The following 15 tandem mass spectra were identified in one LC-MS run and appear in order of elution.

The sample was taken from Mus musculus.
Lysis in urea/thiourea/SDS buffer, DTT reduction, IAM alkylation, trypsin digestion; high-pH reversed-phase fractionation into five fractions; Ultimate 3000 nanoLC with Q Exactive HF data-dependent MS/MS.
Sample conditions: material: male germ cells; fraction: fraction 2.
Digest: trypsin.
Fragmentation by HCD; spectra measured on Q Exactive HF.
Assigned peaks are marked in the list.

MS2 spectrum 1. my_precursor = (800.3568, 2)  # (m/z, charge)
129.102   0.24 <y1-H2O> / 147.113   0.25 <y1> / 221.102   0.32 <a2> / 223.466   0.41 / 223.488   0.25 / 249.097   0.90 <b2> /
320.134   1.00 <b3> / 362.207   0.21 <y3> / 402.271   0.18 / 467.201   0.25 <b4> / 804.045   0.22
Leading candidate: [Gln->pyro-Glu]-QHAFSSHSTGSQSQK
Reliability: probable
Other candidates: none close
Formula: C66H98N22O25; Precursor mass error: -5.2 ppm; From protein: OTU domain-containing protein 4 (Otud4, B2RRE7); Species: Mus musculus

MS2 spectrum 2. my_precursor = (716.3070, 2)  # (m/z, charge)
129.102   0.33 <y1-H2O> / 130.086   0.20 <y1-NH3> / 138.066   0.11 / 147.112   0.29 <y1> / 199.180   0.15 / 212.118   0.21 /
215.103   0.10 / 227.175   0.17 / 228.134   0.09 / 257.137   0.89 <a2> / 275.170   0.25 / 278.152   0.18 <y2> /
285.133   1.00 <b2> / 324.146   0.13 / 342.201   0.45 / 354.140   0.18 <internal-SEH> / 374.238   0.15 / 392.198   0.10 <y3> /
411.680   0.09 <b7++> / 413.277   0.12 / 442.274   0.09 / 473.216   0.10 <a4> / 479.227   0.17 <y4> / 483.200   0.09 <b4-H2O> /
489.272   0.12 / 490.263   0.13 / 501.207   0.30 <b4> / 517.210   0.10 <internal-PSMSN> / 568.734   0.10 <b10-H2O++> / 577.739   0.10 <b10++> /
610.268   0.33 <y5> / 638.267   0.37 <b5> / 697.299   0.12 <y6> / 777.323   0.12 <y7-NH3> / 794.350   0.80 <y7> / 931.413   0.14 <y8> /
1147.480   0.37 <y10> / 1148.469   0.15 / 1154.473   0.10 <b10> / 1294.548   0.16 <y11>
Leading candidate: HFSEHPSMSNMK
Reliability: confident
Other candidates: none close
Formula: C60H90N18O19S2; Precursor mass error: -5.3 ppm; From protein: 17S U2 SnRNP complex component HTATSF1 (Htatsf1, Q8BGC0); Species: Mus musculus

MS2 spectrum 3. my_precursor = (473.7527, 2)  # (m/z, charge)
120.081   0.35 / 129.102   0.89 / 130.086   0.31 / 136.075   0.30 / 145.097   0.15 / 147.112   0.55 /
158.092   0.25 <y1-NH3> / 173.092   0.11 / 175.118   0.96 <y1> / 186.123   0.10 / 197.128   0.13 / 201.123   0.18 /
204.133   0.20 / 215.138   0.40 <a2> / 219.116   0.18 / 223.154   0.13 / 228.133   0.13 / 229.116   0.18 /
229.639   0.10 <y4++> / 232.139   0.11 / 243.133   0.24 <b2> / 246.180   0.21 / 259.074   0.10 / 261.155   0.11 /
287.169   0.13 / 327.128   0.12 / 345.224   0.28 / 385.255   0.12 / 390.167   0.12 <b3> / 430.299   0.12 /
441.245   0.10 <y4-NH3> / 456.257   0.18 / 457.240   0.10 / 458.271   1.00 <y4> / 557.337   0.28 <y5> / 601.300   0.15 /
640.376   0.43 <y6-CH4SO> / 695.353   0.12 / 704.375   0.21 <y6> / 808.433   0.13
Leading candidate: LEM[Oxidation]VPVSR
Reliability: confident
Other candidates: none close
Formula: C40H71N11O13S; Precursor mass error: -4.8 ppm; From protein: Tether containing UBX domain for GLUT4 (Aspscr1, Q8VBT9); Species: Mus musculus

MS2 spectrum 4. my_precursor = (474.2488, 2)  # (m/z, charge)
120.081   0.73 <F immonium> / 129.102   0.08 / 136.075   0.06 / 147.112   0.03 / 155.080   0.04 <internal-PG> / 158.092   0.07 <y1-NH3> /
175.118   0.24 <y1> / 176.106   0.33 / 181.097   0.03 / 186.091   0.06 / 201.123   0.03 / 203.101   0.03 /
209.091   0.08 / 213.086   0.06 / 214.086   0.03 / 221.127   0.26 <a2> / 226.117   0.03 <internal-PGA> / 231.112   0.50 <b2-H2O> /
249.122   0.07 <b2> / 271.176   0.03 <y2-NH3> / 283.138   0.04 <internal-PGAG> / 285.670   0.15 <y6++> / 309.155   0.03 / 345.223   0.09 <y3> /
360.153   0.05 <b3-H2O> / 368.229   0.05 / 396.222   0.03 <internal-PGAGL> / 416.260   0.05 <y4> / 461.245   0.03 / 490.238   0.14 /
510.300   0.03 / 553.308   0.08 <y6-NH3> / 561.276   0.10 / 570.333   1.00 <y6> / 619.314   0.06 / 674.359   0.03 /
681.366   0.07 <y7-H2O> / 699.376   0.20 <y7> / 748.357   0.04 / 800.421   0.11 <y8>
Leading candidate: FTEPGAGLR
Reliability: confident
Other candidates: none close
Formula: C42H66N12O13; Precursor mass error: -4.4 ppm; From protein: Leucine-rich repeat-containing protein 42 (Lrrc42, Q8R2U7); Species: Mus musculus

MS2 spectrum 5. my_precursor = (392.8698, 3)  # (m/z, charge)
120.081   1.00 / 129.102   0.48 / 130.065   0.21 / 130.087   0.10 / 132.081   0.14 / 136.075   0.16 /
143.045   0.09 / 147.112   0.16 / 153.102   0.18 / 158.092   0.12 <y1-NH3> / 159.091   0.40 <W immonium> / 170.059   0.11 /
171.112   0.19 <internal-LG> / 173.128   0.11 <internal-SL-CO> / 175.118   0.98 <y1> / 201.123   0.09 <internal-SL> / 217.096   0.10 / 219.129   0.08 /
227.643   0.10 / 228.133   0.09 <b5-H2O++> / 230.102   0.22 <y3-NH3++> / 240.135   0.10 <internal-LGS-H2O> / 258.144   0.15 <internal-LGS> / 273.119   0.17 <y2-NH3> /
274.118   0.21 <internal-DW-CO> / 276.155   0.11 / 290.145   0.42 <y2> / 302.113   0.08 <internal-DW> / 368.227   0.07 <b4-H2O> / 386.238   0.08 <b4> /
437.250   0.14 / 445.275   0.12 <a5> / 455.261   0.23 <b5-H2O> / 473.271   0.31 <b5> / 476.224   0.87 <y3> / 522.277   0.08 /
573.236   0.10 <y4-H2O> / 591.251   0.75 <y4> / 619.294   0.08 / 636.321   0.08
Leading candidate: KLGSSLDWDR
Reliability: confident
Other candidates: none close
Formula: C51H81N15O17; Precursor mass error: -5.0 ppm; From protein: Valine--tRNA ligase (Vars1, Q9Z1Q9); Species: Mus musculus

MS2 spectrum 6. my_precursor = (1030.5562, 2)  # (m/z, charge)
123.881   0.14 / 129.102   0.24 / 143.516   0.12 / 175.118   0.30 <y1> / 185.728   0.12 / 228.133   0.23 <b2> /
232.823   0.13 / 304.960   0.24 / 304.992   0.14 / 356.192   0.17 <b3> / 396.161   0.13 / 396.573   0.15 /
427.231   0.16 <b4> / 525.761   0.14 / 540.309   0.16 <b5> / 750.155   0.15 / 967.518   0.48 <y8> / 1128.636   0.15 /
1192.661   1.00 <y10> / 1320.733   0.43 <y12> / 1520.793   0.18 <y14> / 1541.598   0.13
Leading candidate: VQQALAEGAPKPEPEQVIR
Reliability: probable
Other candidates: none close
Formula: C90H150N26O29; Precursor mass error: -4.1 ppm; From protein: Isoform 2 of Probable E3 ubiquitin-protein ligase DTX2 (Dtx2, Q8R3P2-2); Species: Mus musculus

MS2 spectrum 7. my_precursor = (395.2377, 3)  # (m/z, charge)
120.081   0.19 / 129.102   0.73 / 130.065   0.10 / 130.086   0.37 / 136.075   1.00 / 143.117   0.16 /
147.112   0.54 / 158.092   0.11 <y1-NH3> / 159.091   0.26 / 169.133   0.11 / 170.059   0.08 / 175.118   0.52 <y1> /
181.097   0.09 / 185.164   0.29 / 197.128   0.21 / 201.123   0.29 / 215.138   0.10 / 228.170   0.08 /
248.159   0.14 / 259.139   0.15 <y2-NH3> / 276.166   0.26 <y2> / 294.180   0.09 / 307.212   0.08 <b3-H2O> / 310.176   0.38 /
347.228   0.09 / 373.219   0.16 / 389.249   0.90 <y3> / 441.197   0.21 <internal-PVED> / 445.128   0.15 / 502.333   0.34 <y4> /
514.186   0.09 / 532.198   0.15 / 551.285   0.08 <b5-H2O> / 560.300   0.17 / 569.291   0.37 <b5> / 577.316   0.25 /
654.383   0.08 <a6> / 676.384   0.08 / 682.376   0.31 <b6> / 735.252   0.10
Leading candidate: KPVEDIILTR
Reliability: confident
Other candidates: none close
Formula: C53H94N14O16; Precursor mass error: -5.0 ppm; From protein: Gamma-tubulin complex component 2 (Tubgcp2, Q921G8); Species: Mus musculus

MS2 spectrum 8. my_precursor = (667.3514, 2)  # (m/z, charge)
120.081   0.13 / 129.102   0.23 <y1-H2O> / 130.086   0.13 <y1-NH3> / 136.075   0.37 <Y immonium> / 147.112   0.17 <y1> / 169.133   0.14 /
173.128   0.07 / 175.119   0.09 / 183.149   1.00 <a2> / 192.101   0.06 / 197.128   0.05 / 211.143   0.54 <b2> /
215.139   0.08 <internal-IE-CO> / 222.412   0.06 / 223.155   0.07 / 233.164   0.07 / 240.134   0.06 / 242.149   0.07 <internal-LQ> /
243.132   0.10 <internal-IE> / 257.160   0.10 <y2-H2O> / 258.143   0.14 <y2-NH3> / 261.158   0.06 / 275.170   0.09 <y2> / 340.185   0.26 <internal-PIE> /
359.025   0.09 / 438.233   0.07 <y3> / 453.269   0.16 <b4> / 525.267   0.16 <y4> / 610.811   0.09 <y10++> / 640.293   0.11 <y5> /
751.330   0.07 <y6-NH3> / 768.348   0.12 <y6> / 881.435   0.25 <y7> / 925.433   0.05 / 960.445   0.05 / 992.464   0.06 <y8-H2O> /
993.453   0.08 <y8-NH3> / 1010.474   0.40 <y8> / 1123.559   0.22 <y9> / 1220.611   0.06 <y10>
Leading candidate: LPIELQDSYQK
Reliability: confident
Other candidates: none close
Formula: C60H96N14O20; Precursor mass error: -3.2 ppm; From protein: Pyridoxal phosphate phosphatase PHOSPHO2 (Phospho2, Q9D9M5); Species: Mus musculus

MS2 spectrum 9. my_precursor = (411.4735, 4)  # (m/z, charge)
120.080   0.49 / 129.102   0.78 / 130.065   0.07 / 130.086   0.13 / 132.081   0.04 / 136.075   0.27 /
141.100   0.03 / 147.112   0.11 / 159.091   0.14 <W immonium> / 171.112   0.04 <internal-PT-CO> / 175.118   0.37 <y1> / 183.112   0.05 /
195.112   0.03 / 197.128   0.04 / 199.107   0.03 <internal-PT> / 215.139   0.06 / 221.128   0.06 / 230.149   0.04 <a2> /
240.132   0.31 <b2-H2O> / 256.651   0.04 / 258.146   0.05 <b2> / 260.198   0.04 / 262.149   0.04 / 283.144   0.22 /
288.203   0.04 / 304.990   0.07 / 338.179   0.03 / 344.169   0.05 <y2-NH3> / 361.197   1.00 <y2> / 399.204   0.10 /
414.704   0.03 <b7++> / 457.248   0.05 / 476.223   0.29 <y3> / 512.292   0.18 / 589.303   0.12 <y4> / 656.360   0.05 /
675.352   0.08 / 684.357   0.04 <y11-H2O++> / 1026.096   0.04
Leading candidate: KEPTKDELLLDWR
Reliability: confident
Other candidates: none close
Formula: C74H119N19O23; Precursor mass error: -4.7 ppm; From protein: Ubiquitin carboxyl-terminal hydrolase 19 (Usp19, Q3UJD6); Species: Mus musculus

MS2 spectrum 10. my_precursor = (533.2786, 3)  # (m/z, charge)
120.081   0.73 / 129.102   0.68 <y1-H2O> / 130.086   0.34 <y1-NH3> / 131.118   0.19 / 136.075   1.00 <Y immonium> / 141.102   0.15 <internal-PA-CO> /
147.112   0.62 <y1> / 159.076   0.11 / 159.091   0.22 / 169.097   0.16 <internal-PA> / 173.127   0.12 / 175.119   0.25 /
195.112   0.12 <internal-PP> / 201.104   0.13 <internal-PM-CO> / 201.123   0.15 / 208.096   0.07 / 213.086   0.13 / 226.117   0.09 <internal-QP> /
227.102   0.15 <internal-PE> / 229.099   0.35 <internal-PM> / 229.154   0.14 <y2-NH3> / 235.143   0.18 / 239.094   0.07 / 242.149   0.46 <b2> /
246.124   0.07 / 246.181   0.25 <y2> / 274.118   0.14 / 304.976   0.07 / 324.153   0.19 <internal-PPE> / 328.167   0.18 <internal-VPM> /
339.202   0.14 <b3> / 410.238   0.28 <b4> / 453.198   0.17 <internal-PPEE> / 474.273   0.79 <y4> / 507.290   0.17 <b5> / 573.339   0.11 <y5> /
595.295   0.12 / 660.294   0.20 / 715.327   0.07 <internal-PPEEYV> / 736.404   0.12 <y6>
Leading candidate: IQPAPPEEYVPMVK
Reliability: confident
Other candidates: none close
Formula: C74H116N16O21S; Precursor mass error: -5.1 ppm; From protein: Focal adhesion kinase 1 (Ptk2, P34152); Species: Mus musculus

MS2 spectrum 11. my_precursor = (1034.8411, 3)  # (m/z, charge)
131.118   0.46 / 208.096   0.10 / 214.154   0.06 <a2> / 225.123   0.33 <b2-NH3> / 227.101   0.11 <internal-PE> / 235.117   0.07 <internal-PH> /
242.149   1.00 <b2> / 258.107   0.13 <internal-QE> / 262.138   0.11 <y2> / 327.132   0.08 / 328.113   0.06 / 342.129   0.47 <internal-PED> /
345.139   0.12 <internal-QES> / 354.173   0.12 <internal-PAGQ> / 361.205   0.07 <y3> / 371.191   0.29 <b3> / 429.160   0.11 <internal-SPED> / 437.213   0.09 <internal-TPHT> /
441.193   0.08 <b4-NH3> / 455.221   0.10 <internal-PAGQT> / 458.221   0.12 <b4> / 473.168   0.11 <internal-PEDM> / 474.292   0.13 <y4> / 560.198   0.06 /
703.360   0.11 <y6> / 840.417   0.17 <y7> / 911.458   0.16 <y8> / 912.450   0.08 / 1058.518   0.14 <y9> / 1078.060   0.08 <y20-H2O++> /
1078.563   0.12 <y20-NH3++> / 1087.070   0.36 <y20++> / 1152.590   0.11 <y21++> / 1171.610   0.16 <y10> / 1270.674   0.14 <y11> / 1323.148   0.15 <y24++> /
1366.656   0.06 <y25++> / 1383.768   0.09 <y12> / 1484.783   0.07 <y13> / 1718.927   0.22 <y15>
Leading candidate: LQESPEDMPAGQTPHTIVLFAHNDLVDK
Reliability: confident
Other candidates: none close
Formula: C136H212N36O45S; Precursor mass error: -3.6 ppm; From protein: DNA replication licensing factor MCM4 (Mcm4, P49717); Species: Mus musculus

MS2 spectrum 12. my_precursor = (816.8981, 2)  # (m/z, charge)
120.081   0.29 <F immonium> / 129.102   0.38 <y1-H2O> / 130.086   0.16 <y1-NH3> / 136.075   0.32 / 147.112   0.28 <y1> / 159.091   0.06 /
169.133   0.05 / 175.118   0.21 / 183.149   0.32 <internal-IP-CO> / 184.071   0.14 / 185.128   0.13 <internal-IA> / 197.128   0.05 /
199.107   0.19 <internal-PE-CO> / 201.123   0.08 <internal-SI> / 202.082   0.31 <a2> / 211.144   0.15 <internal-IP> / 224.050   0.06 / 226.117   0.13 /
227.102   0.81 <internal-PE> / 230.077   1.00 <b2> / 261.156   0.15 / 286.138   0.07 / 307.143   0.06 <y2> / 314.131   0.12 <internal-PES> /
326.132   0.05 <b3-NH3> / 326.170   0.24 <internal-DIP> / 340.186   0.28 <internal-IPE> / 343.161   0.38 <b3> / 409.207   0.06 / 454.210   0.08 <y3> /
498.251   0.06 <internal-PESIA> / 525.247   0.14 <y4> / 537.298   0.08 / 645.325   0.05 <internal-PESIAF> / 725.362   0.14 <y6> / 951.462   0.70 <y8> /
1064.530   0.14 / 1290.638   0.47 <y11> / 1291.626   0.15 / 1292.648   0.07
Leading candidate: NDIPEIPESIAFC[Carbamidomethyl]K
Reliability: confident
Other candidates: none close
Formula: C72H113N17O24S; Precursor mass error: -3.0 ppm; From protein: Leucine-rich repeat-containing protein 1 (Lrrc1, Q80VQ1); Species: Mus musculus

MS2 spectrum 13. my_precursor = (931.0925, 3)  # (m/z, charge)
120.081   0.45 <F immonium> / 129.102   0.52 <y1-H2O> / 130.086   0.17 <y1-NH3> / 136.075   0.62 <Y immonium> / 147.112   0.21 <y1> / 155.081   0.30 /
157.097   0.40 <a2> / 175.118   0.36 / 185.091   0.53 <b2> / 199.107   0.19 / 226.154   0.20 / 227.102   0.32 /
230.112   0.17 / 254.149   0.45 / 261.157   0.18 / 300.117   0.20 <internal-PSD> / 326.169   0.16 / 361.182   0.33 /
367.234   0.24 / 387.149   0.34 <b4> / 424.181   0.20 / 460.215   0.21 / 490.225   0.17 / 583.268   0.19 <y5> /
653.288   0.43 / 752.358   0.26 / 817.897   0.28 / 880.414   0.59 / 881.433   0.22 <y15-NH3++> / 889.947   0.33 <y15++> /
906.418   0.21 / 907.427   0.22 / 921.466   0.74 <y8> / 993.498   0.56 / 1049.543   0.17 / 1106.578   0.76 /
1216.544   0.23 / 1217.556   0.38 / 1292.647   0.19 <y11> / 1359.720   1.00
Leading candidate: SPSDYSNFDPEFLNEKPQLSFSDK
Reliability: probable
Other candidates: none close
Formula: C125H179N29O44; Precursor mass error: -3.7 ppm; From protein: Protein kinase C delta type (Prkcd, P28867); Species: Mus musculus

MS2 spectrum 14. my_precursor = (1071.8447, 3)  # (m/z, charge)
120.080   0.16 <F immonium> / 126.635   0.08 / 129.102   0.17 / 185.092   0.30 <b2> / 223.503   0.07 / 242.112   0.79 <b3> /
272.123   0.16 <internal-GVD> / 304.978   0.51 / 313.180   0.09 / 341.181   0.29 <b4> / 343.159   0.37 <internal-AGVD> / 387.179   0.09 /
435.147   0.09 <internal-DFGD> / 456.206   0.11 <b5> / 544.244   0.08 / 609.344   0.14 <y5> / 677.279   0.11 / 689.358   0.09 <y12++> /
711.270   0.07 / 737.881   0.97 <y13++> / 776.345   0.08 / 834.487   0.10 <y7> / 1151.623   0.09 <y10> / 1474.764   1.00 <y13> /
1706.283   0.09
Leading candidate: [Acetyl]-AAGVDFGDLELFEAFDPPEESTPKPVHTR
Reliability: probable
Other candidates: none close
Formula: C145H213N35O48; Precursor mass error: -5.6 ppm; From protein: Zinc finger CCHC domain-containing protein 8 (Zcchc8, Q9CYA6); Species: Mus musculus

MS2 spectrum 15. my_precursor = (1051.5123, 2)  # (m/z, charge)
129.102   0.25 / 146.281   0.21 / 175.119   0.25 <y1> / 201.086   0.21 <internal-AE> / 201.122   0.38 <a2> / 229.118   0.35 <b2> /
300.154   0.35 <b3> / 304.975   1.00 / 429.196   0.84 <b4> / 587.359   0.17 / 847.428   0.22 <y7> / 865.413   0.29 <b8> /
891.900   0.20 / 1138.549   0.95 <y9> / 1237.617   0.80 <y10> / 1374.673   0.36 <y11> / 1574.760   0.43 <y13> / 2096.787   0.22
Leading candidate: DLAEVAEHVQYMAEVIER
Reliability: confident
Other candidates: none close
Formula: C91H144N24O31S; Precursor mass error: -2.4 ppm; From protein: Geminin (Gmnn, O88513); Species: Mus musculus